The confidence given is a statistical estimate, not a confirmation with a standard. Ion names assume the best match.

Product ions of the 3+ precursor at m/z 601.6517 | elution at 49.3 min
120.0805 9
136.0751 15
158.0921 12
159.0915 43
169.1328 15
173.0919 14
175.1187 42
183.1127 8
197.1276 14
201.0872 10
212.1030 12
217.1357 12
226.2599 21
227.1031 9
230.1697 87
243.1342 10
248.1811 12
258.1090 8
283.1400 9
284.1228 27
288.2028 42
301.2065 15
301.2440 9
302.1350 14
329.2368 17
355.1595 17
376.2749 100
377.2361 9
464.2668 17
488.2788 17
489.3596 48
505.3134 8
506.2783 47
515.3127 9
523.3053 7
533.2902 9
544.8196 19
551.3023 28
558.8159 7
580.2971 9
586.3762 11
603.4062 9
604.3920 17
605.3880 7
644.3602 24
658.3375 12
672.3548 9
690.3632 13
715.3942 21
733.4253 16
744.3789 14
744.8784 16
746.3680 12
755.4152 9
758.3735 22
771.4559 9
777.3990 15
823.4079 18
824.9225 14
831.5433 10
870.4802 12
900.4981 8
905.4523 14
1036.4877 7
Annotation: 175.1187 is y1; 288.2028 is y2; 488.2788 is y4; 746.3680 is y6; 580.2971 is y9++; 329.2368 is b1; 515.3127 is b2; 644.3602 is b3; 715.3942 is b4; 658.3375 is b8++; 758.3735 is b10++; 158.0921 is y1-NH3; 301.2440 is a1; 159.0915 is immonium W; 230.1697 is tag ion
Top candidate: (tmt)-VWEAWREEAELR - 99%
Modified residues: a TMT 6/10/11-plex tag on the N-terminus
Theoretical neutral mass: 1801.9314 Da
Cleavages seen: 8 of 11
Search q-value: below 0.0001
Organism: Homo sapiens
Stretches of unproven order: W5-R6, A9-E10

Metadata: Sample source (organism): Homo sapiens. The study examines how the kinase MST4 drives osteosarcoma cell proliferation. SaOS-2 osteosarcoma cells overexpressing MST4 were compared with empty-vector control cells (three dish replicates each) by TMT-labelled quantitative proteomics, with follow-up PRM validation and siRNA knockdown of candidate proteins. Sample conditions: strain: SaOS-2; material: osteosarcoma cells; tmt mix: MST4 overexpression and empty vector control, three replicates each. Digested with trypsin. Note that the data were acquired on Orbitrap Fusion with HCD fragmentation.